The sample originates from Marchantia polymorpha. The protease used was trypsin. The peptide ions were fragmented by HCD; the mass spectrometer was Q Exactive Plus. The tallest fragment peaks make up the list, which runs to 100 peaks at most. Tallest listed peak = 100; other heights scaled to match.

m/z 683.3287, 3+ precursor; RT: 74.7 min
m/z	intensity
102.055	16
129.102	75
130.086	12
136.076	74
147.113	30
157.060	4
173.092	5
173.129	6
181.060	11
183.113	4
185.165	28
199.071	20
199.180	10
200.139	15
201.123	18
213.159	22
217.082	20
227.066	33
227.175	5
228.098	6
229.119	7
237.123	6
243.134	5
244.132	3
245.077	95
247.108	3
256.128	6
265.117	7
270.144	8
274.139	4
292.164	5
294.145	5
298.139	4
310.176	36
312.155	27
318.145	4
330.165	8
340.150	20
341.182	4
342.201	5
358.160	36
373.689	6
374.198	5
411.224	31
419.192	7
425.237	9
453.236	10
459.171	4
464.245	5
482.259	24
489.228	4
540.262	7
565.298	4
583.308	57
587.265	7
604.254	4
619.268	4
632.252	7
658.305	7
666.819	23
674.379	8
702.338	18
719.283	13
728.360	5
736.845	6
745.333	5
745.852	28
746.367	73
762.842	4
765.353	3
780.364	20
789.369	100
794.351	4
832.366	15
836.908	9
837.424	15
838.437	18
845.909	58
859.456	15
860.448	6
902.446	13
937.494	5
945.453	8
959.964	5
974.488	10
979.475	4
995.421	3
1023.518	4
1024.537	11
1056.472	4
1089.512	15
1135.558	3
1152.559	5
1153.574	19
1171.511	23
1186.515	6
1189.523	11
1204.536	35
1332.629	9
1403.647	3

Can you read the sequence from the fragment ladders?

Given a precursor m/z of 683.3287 and a charge of 3+, the neutral mass equals 2046.964 Da.

The y series is read from the C-terminus and starts from water plus a proton (19.018):
y1 147.113: +128.095 = K
y2 310.176: +163.063 = Y
y3 411.224: +101.048 = T
y4 482.259: +71.035 = A
y5 583.308: +101.049 = T
y6 746.367: +163.059 = Y
y7 859.456: +113.089 = L/I
y8 974.488: +115.032 = D
y9 1089.512: +115.024 = D
y10 1204.536: +115.024 = D
y11 1332.629: +128.093 = K
The whole peptide (MH+) lies 715.34 above the last y ion, matching a gap, left open

b ladder from the N-terminus, baseline proton = 1.007:
b2 245.077: +244.070 = possibly D + E, or M(+15.99) + P (order not shown)
b3 358.160: +113.083 = L/I
b(n) 1189.523: +831.363 = a gap, left open

Across the two ladders, b 358.160 to the complement of y 1332.629: 358.19 = a gap, left open

Reading, N- to C-terminus: [gap 244.070]L[gap 358.19]KDDDLYTATYK (unresolved stretches are given as masses). I and L are not distinguished.

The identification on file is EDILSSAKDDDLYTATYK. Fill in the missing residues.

244.070: ED, 244.070 by calculation
358.19: LSSA, 358.185 by calculation
The whole peptide comes to 2046.963 Da, against 2046.964 measured.

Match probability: 99%
Assignments: 147.113 = y1 +K; 310.176 = y2 +Y; 411.224 = y3 +T; 482.259 = y4 +A; 583.308 = y5 +T; 746.367 = y6 +Y; 373.689 = y6++; 859.456 = y7 +L; 974.488 = y8 +D; 1089.512 = y9 +D; 1204.536 = y10 +D; 1332.629 = y11 +K; 666.819 = y11++; 702.338 = y12++ +A; 745.852 = y13++ +S; 789.369 = y14++ +S; 845.909 = y15++ +L; 902.446 = y16++ +I; 959.964 = y17++ +D; 245.077 = b2 +ED; 358.160 = b3 +I; 1189.523 = b11; 129.102 = y1-H2O; 130.086 = y1-NH3; 292.164 = y2-H2O; 464.245 = y4-H2O; 565.298 = y5-H2O; 728.360 = y6-H2O; 1186.515 = y10-H2O; 658.305 = y11-NH3++; 736.845 = y13-H2O++; 780.364 = y14-H2O++; 836.908 = y15-H2O++; 227.066 = b2-H2O; 340.150 = b3-H2O; 453.236 = b4-H2O; 540.262 = b5-H2O; 1171.511 = b11-H2O; 102.055 = a1; 217.082 = a2; 330.165 = a3; 173.092 = internal TA; 173.129 = internal LS-CO; 183.113 = internal LS-H2O; 199.180 = internal IL-CO; 200.139 = internal AK; 201.123 = internal LS; 227.175 = internal IL; 229.119 = internal DI; 237.123 = internal YT-CO; 247.108 = internal YT-H2O; 256.128 = internal TAT-H2O; 265.117 = internal YT; 274.139 = internal TAT; 342.201 = internal DIL; 459.171 = internal DDDL; 136.076 = imm Y